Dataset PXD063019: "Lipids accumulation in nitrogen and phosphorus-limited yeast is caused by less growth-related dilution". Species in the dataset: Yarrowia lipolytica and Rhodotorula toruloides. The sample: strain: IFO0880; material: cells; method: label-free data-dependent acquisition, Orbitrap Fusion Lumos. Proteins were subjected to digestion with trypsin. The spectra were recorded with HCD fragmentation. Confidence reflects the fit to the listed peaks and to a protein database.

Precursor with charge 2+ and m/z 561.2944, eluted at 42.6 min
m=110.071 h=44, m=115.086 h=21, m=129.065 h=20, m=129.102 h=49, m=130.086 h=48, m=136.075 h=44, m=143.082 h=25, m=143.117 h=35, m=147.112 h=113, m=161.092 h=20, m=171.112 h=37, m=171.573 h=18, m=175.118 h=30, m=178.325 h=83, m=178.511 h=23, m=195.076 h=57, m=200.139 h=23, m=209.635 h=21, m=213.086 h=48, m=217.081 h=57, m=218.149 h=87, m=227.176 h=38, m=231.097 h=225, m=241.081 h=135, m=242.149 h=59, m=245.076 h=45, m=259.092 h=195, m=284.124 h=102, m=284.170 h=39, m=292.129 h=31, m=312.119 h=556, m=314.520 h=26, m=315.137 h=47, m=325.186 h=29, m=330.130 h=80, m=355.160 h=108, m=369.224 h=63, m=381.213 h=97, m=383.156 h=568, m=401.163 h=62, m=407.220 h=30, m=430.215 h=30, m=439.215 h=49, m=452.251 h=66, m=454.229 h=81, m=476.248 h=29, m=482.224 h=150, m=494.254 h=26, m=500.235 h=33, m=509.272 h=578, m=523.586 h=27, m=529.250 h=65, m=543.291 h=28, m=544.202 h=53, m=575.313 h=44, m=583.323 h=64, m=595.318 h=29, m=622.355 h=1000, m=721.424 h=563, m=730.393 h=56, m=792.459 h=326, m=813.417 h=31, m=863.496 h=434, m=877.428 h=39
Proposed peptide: EEAAVLGAYAK - 99%
Formula: C50H80N12O17 | Calculated mass: 1120.5764 Da | Precursor error: -2.0 ppm | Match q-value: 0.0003 | Protein's organism: Rhodotorula toruloides | Precursor neutral mass: 1120.574 Da | Residues the ladder does not order: none
Matched peaks:
- y1, 147.112
- y2, 218.149
- y3, 381.213
- y4, 452.251
- y5, 509.272
- y6, 622.355
- y7, 721.424
- y8, 792.459
- y9, 863.496
- b2, 259.092
- b3, 330.130
- b4, 401.163
- b5, 500.235
- y1-H2O, 129.102
- y1-NH3, 130.086
- y2-H2O, 200.139
- b2-H2O, 241.081
- b3-H2O, 312.119
- b4-H2O, 383.156
- b5-H2O, 482.224
- a2, 231.097
- int AA-CO, 115.086
- int GA, 129.065
- int AA, 143.082
- int AV-CO, 143.117
- int AV, 171.112
- int AAV, 242.149
- int GAY, 292.129
- imm. Y, 136.075